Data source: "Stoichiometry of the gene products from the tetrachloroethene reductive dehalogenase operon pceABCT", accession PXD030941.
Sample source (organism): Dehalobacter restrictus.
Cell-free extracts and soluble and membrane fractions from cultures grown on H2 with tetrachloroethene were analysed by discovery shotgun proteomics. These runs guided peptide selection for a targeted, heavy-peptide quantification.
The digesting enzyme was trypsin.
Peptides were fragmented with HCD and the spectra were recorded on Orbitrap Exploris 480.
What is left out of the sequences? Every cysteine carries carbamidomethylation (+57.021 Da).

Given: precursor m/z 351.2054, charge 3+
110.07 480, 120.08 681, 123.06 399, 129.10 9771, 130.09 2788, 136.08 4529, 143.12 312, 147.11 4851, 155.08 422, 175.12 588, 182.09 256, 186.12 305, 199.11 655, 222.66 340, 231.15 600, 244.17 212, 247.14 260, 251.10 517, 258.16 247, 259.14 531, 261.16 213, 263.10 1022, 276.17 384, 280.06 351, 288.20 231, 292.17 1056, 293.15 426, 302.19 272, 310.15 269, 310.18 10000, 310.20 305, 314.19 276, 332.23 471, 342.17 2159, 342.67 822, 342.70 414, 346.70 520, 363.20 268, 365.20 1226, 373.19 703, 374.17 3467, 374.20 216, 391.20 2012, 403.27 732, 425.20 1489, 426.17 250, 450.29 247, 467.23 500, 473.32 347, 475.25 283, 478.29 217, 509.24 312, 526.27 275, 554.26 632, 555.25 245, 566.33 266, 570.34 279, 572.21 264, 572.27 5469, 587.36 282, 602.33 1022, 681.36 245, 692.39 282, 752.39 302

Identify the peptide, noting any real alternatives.
RAHIVDVNK (0.99)

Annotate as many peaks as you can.
110.07 [imm(H)] | 129.10 [y1-H2O] | 130.09 [y1-NH3] | 147.11 [y1] | 261.16 [y2] | 346.70 [b6++] | 365.20 [b3] | 450.29 [a4] | 475.25 [y4] | 478.29 [b4] | 692.39 [b6]

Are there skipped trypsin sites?
The peptide has 1, after R1.

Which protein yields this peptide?
Acetolactate synthase small subunit (ilvN, A0A857DHD6), residues 110 to 118.

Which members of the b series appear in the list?
b3, b4 and b6.